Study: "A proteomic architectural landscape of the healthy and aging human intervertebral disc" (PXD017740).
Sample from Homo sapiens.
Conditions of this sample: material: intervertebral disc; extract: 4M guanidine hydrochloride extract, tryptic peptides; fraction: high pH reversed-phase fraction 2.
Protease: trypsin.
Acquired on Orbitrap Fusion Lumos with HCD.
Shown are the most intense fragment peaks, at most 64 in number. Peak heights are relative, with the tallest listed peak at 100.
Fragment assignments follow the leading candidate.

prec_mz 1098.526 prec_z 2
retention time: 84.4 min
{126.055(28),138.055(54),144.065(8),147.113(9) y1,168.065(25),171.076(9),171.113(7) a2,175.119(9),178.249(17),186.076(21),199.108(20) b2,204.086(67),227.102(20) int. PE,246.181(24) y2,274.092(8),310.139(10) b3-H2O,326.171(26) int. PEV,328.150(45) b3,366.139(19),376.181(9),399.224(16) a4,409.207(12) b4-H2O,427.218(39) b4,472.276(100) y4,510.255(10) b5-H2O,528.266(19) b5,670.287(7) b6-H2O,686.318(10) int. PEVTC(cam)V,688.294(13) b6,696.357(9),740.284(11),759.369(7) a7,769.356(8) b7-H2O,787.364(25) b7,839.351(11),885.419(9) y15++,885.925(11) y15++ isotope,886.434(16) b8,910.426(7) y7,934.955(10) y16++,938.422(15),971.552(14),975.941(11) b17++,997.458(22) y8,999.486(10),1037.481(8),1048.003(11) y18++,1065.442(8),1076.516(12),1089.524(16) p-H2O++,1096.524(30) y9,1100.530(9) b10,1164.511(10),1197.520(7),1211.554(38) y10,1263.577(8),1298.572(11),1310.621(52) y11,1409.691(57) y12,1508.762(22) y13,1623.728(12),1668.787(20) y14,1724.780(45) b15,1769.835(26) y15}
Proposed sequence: TPEVTC(cam)VVVDVSH(cam)EDPEVK
Match probability: 60%
Other possibilities: TPEVTC(cam)VVVDVSHE(cam)DPEVK, probability 10%; TPEVTC(cam)VVVDVSHED(cam)PEVK, probability 5%; none of these, probability 25%
Localization is not certain.
Observed mass: 2195.037 Da